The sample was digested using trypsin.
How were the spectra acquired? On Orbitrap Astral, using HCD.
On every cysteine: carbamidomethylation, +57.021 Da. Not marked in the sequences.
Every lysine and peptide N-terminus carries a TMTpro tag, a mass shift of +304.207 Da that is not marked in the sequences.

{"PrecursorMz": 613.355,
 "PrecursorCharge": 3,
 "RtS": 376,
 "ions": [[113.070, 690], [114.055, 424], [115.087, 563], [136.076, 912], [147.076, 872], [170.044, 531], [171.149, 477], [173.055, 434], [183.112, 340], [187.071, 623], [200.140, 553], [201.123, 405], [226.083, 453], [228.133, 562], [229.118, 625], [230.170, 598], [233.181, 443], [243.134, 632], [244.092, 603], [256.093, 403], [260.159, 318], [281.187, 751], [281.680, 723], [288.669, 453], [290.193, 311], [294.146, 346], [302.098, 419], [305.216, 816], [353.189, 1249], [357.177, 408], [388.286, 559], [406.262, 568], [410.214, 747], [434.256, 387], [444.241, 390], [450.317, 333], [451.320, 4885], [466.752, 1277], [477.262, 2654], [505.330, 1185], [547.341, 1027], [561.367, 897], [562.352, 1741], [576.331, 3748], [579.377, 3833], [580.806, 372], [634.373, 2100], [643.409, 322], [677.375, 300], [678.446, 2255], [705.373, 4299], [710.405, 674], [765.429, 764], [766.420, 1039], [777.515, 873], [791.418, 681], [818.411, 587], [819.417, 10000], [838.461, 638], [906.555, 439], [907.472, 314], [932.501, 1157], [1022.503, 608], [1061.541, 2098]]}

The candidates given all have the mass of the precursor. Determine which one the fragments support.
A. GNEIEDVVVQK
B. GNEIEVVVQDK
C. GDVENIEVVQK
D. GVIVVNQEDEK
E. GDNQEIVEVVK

Option C, GDVENIEVVQK. Matches (b and y ions) = 6 for A, 1 for B, 12 for C, 1 for D and 2 for E.

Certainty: 0.99
Ions assigned: 451.32 = y1+ | 579.38 = y2+ | 290.19 = y2++ | 678.45 = y3+ | 777.52 = y4+ | 906.56 = y5+ | 477.26 = b2+ | 576.33 = b3+ | 705.37 = b4+ | 819.42 = b5+ | 932.50 = b6+ | 1061.54 = b7+ | 561.37 = y2-H2O+ | 562.35 = y2-NH3+ | 281.68 = y2-NH3++ | 677.38 = a4+ | 791.42 = a5+ | 200.14 = NI-CO internal | 201.12 = VE-CO internal | 226.08 = EN-H2O internal | 228.13 = NI internal | 229.12 = VE internal | 243.13 = IE internal | 244.09 = EN internal | 357.18 = ENI internal | 305.22 = tag ion